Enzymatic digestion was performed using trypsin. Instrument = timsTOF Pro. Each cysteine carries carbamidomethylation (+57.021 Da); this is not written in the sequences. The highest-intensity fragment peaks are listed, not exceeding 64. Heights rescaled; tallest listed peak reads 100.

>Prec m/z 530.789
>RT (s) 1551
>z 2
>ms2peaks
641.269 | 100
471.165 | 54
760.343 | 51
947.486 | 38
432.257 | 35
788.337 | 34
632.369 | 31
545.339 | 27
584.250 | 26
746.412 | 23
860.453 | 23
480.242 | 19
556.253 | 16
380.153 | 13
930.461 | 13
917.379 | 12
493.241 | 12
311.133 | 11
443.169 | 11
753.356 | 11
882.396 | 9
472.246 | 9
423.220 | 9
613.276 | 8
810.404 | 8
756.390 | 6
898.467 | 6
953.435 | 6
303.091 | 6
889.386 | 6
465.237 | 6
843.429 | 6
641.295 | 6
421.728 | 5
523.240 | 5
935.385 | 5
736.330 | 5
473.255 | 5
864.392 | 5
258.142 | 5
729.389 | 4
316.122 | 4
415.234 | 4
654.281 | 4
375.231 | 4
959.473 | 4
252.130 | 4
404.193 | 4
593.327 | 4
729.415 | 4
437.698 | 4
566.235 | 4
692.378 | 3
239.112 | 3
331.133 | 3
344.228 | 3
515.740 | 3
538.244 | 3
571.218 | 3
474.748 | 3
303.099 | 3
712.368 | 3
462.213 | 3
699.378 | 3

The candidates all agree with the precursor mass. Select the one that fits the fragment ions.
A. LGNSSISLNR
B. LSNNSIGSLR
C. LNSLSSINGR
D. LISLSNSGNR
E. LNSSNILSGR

B
Matched b and y ions by option: 1 for A, 7 for B, 2 for C, 1 for D and 4 for E.

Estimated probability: 0.99
Explained peaks: 375.231 = y3; 432.257 = y4; 545.339 = y5; 632.369 = y6; 746.412 = y7; 860.453 = y8; 947.486 = y9; 415.234 = y4-NH3; 729.389 = y7-NH3; 843.429 = y8-NH3; 421.728 = y8-H2O 2+; 930.461 = y9-NH3; 465.237 = y9-H2O 2+; 258.142 = int SIG; 316.122 = int SNN